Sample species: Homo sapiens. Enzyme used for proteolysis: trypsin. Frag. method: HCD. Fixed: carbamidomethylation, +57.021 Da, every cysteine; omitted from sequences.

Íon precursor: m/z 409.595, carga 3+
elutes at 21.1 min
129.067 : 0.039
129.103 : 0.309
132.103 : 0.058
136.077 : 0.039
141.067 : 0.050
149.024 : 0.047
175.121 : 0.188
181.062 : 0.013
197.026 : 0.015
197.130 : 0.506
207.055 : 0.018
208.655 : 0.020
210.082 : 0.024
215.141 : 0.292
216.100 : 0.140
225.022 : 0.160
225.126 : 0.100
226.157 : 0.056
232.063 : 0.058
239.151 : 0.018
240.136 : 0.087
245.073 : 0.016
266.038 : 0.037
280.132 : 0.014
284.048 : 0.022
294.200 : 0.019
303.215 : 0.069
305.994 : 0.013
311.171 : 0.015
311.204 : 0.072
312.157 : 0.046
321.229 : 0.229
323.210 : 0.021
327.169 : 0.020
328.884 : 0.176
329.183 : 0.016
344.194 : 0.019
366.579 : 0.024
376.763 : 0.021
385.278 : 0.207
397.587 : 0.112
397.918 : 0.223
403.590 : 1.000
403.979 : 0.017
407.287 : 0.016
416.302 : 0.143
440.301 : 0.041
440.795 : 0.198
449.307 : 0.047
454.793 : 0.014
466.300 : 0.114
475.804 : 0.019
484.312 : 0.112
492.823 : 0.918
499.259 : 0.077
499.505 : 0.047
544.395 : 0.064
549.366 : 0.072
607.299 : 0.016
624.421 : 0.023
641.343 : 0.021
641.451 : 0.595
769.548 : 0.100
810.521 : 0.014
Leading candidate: ELSQKPKLKR 0.99
Cleavages seen: 9 of 9
Protein: CHD1 helical C-terminal domain containing protein 1 (CHCT1, Q86WR6)
Location: 213-222
Organism: Homo sapiens
Precursor neutral mass: 1225.763 Da
Residues whose order the peaks leave open: none
Assigned peaks: y1 (175.12), y3²⁺ (208.66), a2 (215.14), internal SQ (216.10), b2-H2O (225.13), internal KP (226.16), y2 (303.22), b3-H2O (312.16), y5²⁺ (321.23), y8³⁺ (328.88), internal LSQ (329.18), internal SQK (344.19), y9³⁺ (366.58), y6-NH3²⁺ (376.76), y6²⁺ (385.28), parent-H2O³⁺ (403.59), y3 (416.30), y7-NH3²⁺ (440.80), y7²⁺ (449.31), y8-NH3²⁺ (484.31), y8²⁺ (492.82), y4 (544.40), y9²⁺ (549.37), y5-NH3 (624.42), y5 (641.45), y6 (769.55)